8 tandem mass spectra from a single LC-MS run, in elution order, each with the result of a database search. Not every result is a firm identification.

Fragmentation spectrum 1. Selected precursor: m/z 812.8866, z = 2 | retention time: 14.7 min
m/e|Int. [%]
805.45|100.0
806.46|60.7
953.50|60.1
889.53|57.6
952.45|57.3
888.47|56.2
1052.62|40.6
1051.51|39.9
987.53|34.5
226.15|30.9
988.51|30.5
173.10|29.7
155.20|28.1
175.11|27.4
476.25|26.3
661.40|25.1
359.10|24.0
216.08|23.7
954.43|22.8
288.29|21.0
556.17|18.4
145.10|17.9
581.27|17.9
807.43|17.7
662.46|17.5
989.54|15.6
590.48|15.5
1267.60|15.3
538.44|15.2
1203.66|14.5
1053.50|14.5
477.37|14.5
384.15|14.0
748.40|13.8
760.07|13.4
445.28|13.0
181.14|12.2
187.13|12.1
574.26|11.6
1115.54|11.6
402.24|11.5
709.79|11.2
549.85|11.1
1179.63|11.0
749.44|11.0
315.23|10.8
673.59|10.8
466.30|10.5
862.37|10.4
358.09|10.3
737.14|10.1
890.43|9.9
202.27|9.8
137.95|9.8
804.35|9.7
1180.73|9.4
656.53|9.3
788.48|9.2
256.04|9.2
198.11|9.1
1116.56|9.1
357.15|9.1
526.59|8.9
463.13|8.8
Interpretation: ATANSQ[Deamidated]VM[Oxidation]GSANSTLR
Estimated confidence: moderate, 65%
Other possibilities: ATAN[Deamidated]SQVM[Oxidation]GSANSTLR (very weak, 30%)
The fragments leave the site open.
Ions assigned for the leading candidate: y(8)+ = 805.45, y(8)+ iso1 = 806.46, y(9)+ = 952.45, y(10)+ = 1051.51, b(3)-H2O+ = 226.15, b(2)+ = 173.10, y(1)+ = 175.11, y(4)+ = 476.25, y(6)+ = 661.40, a(3)+ = 216.08, y(2)+ = 288.29, b(6)-H2O+ = 556.17, a(2)+ = 145.10, y(12)+ = 1267.60, y(7)+ = 748.40, b(5)+ = 445.28, b(6)+ = 574.26, b(4)+ = 358.09

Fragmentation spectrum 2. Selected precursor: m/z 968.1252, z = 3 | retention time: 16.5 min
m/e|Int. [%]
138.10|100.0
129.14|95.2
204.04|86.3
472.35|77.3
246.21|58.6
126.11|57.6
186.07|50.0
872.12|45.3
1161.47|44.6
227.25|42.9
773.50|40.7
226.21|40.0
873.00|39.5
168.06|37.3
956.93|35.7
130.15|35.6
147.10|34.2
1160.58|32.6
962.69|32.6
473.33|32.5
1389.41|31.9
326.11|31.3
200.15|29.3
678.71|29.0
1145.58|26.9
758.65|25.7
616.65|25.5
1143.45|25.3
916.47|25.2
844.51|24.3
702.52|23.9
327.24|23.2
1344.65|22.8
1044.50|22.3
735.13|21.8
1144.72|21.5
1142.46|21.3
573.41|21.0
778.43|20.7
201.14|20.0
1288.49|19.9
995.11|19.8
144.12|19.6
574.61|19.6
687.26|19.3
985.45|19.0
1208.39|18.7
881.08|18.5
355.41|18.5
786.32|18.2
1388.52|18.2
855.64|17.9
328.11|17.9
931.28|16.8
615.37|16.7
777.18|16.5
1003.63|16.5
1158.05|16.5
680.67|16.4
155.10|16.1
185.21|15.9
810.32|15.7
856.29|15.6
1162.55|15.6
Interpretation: KAEGAGTEEEGTPKENETQ[Deamidated]AAAETPEVK
Estimated confidence: moderate, 70%
Other possibilities: KAEGAGTEEEGTPKEN[Deamidated]ETQAAAETPEVK (very weak, 15%)
The fragments leave the site open.
Protein: Brain abundant membrane attached signal protein 1 (BASP1, A0A8D0PSH7)
Protein's organism: Sus scrofa
Ions assigned for the leading candidate: y(1)-H2O+ = 129.14, y(4)+ = 472.35, y(2)+ = 246.21, y(16)++ = 872.12, y(7)+ = 773.50, y(1)+ = 147.10, b(12)+ = 1160.58, y(4)+ iso1 = 473.33, b(2)+ = 200.15, y(11)+ = 1145.58, b(12)-NH3+ = 1143.45, y(8)+ = 844.51, y(6)+ = 702.52, y(10)+ = 1044.50, y(21)++ = 1144.72, b(12)-H2O+ = 1142.46, y(5)+ or y(11)++ = 573.41, b(20)+++ = 687.26, b(10)-NH3+ or b(19)-H2O++ = 985.45, y(13)+ = 1388.52, b(7)+ = 615.37

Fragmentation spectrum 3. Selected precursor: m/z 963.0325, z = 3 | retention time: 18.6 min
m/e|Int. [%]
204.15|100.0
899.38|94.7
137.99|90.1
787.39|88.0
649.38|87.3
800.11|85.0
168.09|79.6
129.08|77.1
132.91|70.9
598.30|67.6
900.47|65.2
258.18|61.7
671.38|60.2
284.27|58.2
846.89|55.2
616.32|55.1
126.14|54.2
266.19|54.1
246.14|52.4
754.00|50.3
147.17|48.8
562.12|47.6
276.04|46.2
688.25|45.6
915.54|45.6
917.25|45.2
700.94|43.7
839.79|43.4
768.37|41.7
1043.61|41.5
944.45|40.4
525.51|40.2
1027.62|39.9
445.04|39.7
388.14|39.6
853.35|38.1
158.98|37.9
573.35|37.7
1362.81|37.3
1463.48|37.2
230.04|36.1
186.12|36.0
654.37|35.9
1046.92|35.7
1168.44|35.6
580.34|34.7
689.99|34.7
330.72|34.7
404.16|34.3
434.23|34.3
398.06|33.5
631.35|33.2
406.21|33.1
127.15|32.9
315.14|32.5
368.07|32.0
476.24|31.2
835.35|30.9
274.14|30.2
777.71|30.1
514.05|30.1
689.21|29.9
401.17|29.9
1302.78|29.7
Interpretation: TGSC[Carbamidomethyl]GN[Deamidated]GAM[Oxidation]EEGEQC[Carbamidomethyl]DC[Carbamidomethyl]GAVENC[Carbamidomethyl]IHK
Estimated confidence: moderate, 80%
Ions assigned: y(7)+ = 899.38, b(13)++ = 649.38, y(7)+ iso1 = 900.47, y(5)+ = 671.38, y(2)+ = 284.27, y(2)-H2O+ = 266.19, b(3)+ = 246.14, y(1)+ = 147.17, b(8)-H2O+ = 688.25, y(9)+ = 1027.62, b(4)-H2O+ = 388.14, b(9)+ = 853.35, b(12)+ = 1168.44, b(4)+ = 406.21, b(9)-H2O+ = 835.35, y(6)++ = 401.17, b(24)++ or y(11)+ = 1302.78

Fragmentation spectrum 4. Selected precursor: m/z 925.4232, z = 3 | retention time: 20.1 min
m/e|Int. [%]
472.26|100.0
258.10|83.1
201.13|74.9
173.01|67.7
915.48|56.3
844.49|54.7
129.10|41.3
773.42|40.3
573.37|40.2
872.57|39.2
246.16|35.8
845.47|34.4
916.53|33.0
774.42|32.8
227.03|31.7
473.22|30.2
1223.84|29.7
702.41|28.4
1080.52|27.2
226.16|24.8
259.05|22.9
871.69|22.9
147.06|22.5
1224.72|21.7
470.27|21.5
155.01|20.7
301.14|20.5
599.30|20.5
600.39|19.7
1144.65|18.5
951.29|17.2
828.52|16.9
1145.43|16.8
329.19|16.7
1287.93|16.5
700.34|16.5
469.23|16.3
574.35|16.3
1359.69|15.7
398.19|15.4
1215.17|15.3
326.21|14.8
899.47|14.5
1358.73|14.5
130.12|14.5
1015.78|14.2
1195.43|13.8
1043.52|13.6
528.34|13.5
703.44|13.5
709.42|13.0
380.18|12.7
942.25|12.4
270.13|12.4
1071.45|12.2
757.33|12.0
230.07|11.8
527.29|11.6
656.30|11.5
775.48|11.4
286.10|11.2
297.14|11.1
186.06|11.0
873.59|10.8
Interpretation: AEGAGTEEEGTPKEN[Deamidated]ETQAAAETPEVK
Estimated confidence: strong, 90%
Chemical formula: C113H180N30O51
Protein: Brain abundant membrane attached signal protein 1 (BASP1, A0A8D0PSH7)
Protein's organism: Sus scrofa
Order not fixed by the main ion series: A1-E2, T6-E8, G10-T17, P24-E25
Ions assigned: y(4)+ = 472.26, b(3)+ = 258.10, b(2)+ = 201.13, a(2)+ = 173.01, y(9)+ = 915.48, y(8)+ = 844.49, y(1)-H2O+ = 129.10, y(7)+ = 773.42, y(5)+ = 573.37, y(2)+ = 246.16, y(8)+ iso1 = 845.47, y(9)+ iso1 = 916.53, y(4)+ iso1 = 473.22, y(23)++ = 1223.84, y(6)+ = 702.41, y(1)+ = 147.06, a(4)+ = 301.14, y(11)+ or y(21)++ = 1144.65, y(18)++ = 951.29, b(4)+ = 329.19, y(25)++ = 1287.93, b(6)-H2O+ = 469.23, y(5)+ iso1 = 574.35, y(19)++ = 1015.78, y(22)++ = 1195.43, y(10)+ = 1043.52, y(6)+ iso1 = 703.44, a(3)+ = 230.07

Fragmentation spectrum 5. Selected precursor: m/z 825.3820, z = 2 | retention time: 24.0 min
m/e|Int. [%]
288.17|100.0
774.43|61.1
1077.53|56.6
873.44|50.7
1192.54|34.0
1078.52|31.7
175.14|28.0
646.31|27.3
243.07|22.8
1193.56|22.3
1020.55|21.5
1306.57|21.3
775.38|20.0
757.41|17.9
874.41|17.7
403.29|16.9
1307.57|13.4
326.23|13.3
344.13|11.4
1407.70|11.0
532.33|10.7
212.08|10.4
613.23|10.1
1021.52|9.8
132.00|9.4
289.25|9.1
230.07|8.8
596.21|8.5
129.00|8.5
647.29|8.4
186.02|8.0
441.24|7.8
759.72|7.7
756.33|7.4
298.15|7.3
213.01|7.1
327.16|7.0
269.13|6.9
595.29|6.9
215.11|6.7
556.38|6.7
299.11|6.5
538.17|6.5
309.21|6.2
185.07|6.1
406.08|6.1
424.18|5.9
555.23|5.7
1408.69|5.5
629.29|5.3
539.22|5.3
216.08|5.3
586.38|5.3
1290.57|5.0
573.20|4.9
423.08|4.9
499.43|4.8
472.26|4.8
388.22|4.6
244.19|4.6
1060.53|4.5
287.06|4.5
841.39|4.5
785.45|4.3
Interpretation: GGQTNN[Deamidated]GFVQNEDIR
Estimated confidence: very strong, 98%
Chemical formula: C67H104N22O27
Order not fixed by the main ion series: G1-Q3
Ions assigned: y(2)+ = 288.17, y(6)+ = 774.43, y(9)+ = 1077.53, y(7)+ = 873.44, y(10)+ = 1192.54, y(9)+ iso1 = 1078.52, y(1)+ = 175.14, y(5)+ = 646.31, b(3)+ = 243.07, y(10)+ iso1 = 1193.56, y(8)+ = 1020.55, y(11)+ = 1306.57, y(6)+ iso1 = 775.38, y(6)-NH3+ = 757.41, y(7)+ iso1 = 874.41, y(3)+ = 403.29, y(11)+ iso1 = 1307.57, b(4)-H2O+ = 326.23, b(4)+ = 344.13, y(12)+ = 1407.70, y(4)+ = 532.33, b(7)-NH3+ = 613.23, y(8)+ iso1 = 1021.52, y(5)+ iso1 = 647.29, b(5)-NH3+ = 441.24, y(6)-H2O+ = 756.33, a(3)+ = 215.11, b(6)-H2O+ = 555.23, y(12)+ iso1 = 1408.69, y(5)-NH3+ = 629.29, b(6)+ = 573.20, y(9)-NH3+ = 1060.53

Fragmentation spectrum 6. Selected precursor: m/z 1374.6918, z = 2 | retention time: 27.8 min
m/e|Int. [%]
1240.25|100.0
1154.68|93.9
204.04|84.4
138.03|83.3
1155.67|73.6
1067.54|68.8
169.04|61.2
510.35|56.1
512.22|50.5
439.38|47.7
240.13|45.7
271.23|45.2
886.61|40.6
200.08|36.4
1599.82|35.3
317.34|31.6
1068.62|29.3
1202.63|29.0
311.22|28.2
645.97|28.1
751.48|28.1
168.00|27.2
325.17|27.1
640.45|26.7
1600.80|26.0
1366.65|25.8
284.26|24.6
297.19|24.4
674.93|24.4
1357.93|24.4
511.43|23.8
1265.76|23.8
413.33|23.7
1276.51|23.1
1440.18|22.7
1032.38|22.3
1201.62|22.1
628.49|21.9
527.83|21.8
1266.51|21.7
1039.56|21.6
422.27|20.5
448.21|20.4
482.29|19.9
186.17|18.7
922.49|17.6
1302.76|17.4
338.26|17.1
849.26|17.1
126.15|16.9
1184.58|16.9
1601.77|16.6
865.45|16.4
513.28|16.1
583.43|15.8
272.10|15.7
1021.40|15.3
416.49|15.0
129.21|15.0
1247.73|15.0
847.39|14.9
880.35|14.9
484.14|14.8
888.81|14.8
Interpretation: AQAPAAPADEVKPAETPAAN[Deamidated]SDQTVAVK
Estimated confidence: moderate, 75%
Other possibilities: AQAPAAPADEVKPAETPAANSDQ[Deamidated]TVAVK (very weak, 10%)
The fragments leave the site open.
Protein: Brain abundant membrane attached signal protein 1 (BASP1, A0A8D0PSH7)
Protein's organism: Sus scrofa
Ions assigned for the leading candidate: b(6)+ = 510.35, b(5)+ = 439.38, b(3)+ = 271.23, b(2)+ = 200.08, y(16)+ = 1599.82, y(3)+ = 317.34, y(16)+ iso1 = 1600.80, b(6)+ iso1 = 511.43, y(12)+ = 1201.62, y(6)-NH3+ = 628.49, b(5)-NH3+ = 422.27, a(6)+ = 482.29, b(10)+ = 922.49, y(13)+ = 1302.76, y(12)-NH3+ = 1184.58, y(4)+ = 416.49, y(1)-H2O+ = 129.21, y(8)+ = 847.39

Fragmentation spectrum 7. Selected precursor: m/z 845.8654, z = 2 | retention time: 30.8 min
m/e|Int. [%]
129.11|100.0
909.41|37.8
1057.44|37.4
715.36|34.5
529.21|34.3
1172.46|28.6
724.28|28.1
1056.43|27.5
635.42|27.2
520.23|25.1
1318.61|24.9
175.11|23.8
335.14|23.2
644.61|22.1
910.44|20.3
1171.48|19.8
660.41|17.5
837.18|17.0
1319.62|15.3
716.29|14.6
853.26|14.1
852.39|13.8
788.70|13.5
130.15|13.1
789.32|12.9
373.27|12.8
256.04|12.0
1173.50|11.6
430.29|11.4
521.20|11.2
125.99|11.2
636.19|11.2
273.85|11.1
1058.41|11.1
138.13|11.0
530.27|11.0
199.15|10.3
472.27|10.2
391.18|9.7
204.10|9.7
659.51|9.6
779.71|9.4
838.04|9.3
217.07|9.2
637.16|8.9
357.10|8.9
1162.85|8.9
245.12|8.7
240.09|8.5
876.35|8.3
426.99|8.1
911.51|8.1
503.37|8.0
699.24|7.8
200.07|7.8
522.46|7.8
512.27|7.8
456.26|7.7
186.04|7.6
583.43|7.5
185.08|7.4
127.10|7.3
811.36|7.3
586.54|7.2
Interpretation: N[Deamidated]Q[Deamidated]KFDFGHWGHC[Carbamidomethyl]R
Estimated confidence: very strong, 98%
Chemical formula: C75H99N23O21S
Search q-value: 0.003
Protein: Seminal plasma acrosin inhibitor A1 (P00999)
Protein's organism: Sus scrofa
Order not fixed by the main ion series: N1-Q2
Ions assigned: y(7)+ = 909.41, y(5)+ = 715.36, y(4)+ = 529.21, y(8)+ = 1056.43, b(5)+ = 635.42, b(4)+ = 520.23, y(10)+ = 1318.61, y(1)+ = 175.11, y(2)+ = 335.14, y(7)+ iso1 = 910.44, y(9)+ = 1171.48, y(10)+ iso1 = 1319.62, y(5)+ iso1 = 716.29, y(6)+ = 852.39, b(3)+ = 373.27, b(4)+ iso1 = 521.20, y(4)+ iso1 = 530.27, y(3)+ = 472.27, a(2)+ = 217.07, b(2)+ = 245.12, b(4)-NH3+ = 503.37, y(4)-NH3+ = 512.27, a(7)+ = 811.36, y(9)++ = 586.54

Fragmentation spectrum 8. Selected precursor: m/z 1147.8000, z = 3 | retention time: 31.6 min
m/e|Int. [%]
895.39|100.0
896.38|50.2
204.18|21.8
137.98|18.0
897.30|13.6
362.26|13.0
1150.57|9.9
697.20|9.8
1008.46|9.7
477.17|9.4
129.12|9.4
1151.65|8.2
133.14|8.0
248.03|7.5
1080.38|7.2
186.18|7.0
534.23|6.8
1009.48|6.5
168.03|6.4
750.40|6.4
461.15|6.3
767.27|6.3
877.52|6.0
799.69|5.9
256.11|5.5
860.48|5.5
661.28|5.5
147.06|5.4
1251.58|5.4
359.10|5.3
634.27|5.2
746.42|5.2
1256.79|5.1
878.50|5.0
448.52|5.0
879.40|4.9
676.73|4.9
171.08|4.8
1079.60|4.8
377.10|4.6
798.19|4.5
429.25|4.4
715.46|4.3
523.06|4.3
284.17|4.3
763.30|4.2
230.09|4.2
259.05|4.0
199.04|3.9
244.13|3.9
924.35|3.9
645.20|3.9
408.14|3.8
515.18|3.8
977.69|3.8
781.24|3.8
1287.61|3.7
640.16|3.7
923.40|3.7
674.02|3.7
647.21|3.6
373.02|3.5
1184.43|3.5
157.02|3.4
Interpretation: TKDC[Carbamidomethyl]EEC[Carbamidomethyl]TC[Carbamidomethyl]GQN[Deamidated]AISC[Carbamidomethyl]C[Carbamidomethyl]N[Deamidated]TAAIPTGYDTNK
Estimated confidence: very weak, 35%
Other possibilities: TKDC[Carbamidomethyl]EEC[Carbamidomethyl]TC[Carbamidomethyl]GQNAISC[Carbamidomethyl]C[Carbamidomethyl]N[Deamidated]TAAIPTGYDTNK with an M+1 precursor (very weak, 20%); TKDC[Carbamidomethyl]EEC[Carbamidomethyl]TC[Carbamidomethyl]GQDAISC[Carbamidomethyl]C[Carbamidomethyl]NTAAIPTGYDTNK with an M+1 precursor (very weak, 15%); TKDC[Carbamidomethyl]EEC[Carbamidomethyl]TC[Carbamidomethyl]GQ[Deamidated]NAISC[Carbamidomethyl]C[Carbamidomethyl]NTAAIPTGYDTNK with an M+1 precursor (very weak, 15%)
Ions assigned for the leading candidate: y(8)+ = 895.39, y(8)+ iso1 = 896.38, y(3)+ = 362.26, y(11)+ = 1150.57, y(6)+ = 697.20, y(9)+ = 1008.46, y(4)+ = 477.17, y(1)-H2O+ = 129.12, y(11)+ iso1 = 1151.65, y(9)+ iso1 = 1009.48, y(1)+ = 147.06, y(12)+ = 1251.58, b(5)+ = 634.27, y(10)+ = 1079.60, b(6)+ = 763.30, b(2)+ = 230.09, y(2)-NH3+ = 244.13, b(7)+ = 923.40, b(9)+ = 1184.43

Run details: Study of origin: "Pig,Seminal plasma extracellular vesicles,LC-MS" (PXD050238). Sample species: Sus scrofa domesticus. Recorded for this sample: strain: Yorkshire; material: seminal plasma extracellular vesicles; extract: ultracentrifugation-isolated vesicles, urea lysis, FASP trypsin digest. Digest: trypsin. Setup: Orbitrap Fusion, HCD. MS2 resolution: low (0.5 m/z tolerance).